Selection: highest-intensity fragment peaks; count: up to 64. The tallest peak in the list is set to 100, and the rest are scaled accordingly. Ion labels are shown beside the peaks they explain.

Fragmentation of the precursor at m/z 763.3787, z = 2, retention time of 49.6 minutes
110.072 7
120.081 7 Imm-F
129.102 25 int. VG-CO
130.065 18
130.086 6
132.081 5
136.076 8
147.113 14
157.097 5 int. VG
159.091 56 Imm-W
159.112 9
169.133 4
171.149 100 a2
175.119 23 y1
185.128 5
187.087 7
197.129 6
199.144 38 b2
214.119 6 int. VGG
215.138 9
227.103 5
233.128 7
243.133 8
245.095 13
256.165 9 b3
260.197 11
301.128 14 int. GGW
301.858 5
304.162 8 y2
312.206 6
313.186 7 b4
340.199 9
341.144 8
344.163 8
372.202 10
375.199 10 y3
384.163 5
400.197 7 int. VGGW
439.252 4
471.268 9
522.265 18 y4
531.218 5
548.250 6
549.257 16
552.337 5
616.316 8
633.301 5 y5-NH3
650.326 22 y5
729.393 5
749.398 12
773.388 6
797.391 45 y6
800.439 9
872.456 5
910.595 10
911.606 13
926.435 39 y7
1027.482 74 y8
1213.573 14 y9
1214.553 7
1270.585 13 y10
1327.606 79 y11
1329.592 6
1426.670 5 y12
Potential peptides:
* VVGGWTEFQFAER	high
Mods: none | Molecular formula: C71H100N18O20 | Calculated mass: 1524.7361 Da | Share of listed intensity explained: 66% | Bond coverage: 12 of 12 | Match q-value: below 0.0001 | Residues the ladder does not order: none

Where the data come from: Enzymatic digestion was performed using trypsin. These are HCD spectra acquired on Q Exactive.